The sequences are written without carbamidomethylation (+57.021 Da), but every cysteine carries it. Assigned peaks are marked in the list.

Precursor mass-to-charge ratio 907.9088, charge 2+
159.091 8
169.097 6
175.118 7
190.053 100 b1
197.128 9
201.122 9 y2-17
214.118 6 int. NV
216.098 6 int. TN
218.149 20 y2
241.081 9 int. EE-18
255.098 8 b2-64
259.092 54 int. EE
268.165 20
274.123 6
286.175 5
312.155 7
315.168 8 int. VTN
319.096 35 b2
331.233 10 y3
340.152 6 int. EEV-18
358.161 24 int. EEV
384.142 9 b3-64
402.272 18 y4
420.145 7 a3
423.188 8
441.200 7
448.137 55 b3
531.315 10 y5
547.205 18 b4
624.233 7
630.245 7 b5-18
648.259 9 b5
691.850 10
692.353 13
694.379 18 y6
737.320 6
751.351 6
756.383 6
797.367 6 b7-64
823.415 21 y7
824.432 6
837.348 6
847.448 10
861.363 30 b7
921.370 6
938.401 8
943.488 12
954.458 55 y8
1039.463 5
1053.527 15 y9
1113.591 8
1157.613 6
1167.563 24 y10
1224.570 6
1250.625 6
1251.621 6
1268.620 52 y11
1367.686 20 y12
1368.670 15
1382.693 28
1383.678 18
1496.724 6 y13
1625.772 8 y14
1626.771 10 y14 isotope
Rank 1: [Acetyl]-M[Oxidation]EEVTNVMEYEAIAK
Confidence: high
Also possible: none
PTMs: acetylation on the N-terminus and oxidation on M1
Chemical formula: C77H123N17O29S2
Theoretical neutral mass: 1813.8114 Da
Error: -4.6 ppm
Measured neutral mass: 1813.803 Da

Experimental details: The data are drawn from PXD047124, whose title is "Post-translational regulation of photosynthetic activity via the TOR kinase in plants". Sample organism: Nicotiana benthamiana. Experimental condition: material: leaf; treatment: biotin labelling; time: 2 h; extract: streptavidin enrichment of biotinylated proteins. The digesting enzyme was trypsin. MS2 spectra: HCD, acquired on Q Exactive.